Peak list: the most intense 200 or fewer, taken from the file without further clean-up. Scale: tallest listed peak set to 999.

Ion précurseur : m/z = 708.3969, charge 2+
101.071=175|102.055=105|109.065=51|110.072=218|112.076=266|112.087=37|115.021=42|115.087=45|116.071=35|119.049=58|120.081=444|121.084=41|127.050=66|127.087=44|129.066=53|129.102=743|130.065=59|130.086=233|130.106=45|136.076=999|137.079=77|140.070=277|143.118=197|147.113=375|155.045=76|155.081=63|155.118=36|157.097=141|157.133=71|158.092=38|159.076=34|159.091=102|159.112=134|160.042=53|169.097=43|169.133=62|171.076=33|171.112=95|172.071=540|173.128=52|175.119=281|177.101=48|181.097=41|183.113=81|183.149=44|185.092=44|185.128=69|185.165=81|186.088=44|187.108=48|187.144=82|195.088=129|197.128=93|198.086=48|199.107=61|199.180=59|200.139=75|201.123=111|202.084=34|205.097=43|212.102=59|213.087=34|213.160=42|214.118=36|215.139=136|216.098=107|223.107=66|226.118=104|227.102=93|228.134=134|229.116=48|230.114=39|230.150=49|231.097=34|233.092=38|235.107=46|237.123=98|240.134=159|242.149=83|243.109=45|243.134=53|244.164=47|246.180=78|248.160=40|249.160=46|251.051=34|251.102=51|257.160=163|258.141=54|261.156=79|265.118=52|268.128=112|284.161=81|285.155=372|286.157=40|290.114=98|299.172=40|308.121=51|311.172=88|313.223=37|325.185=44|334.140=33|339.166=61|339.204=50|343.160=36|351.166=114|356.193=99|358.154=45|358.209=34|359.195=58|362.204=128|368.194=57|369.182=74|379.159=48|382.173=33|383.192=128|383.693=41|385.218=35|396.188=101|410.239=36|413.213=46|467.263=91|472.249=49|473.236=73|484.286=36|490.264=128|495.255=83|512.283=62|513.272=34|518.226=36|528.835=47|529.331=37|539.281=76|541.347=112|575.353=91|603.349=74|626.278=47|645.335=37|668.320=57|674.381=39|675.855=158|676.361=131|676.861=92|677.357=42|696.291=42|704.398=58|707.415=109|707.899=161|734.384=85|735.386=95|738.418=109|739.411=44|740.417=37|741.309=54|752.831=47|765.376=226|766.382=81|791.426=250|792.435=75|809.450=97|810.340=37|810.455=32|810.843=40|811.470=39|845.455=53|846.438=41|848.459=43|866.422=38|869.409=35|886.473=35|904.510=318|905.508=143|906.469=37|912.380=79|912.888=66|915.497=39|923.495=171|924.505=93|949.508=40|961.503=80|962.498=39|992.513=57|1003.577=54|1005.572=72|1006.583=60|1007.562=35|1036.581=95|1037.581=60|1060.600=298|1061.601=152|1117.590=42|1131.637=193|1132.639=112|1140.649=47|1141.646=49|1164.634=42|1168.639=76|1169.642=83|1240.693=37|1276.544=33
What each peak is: y1 (147.11) | y2 (261.16) | y3 (362.20) | y4 (490.26) | y5 (603.35) | y6 (704.40) | y7 (791.43) | y8 (904.51) | y9 (1003.58) | y10 (1060.60) | y11 (1131.64) | b2 (172.07) | b3 (285.16) | b4 (356.19) | b5 (413.21) | b6 (512.28) | y1-H2O (129.10) | y1-NH3 (130.09) | y4-H2O (472.25) | y4-NH3 (473.24) | b2-NH3 (155.05) | b3-NH3 (268.13) | b4-NH3 (339.17) | b5-NH3 (396.19) | b6-NH3 (495.26) | b11-H2O (1036.58) | a3 (257.16) | a5 (385.22) | a6 (484.29) | int(AGV) (228.13) | int(IAG) (242.15) | int(NIA) (299.17) | immonium Q (101.07) | y1-H2O M+1 (130.11) | b3 M+1 (286.16) | y7 M+1 (792.44) | y8 M+1 (905.51) | b11-H2O M+1 (1037.58) | y10 M+1 (1061.60) | y11 M+1 (1132.64)
Sequence: GNIAGVISTIQTNK
Match confidence: 99%
Alternative assignments: nothing close
Modifications: none
Molecular formula: C60H106N18O21
Theoretical neutral mass: 1414.7780 Da
Matched intensity: 33%
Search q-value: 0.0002
Observed mass: 1414.779 Da

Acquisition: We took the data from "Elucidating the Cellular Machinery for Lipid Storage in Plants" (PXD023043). The sample originates from Nicotiana benthamiana. The study searches for proteins that interact with lipid droplet biogenesis factors in plants. GFP-tagged Arabidopsis LDIP and SEIPIN1 (with or without co-expressed LEC2) or free GFP were transiently expressed in Nicotiana benthamiana leaves and captured on GFP-Trap beads, and co-purified proteins were identified by mass spectrometry. Recorded for this sample: material: leaf GFP affinity capture eluate; extract: GFP-Trap pull-down, in-gel trypsin digest. Proteolysis: trypsin. Tandem mass spectra were obtained on Q Exactive.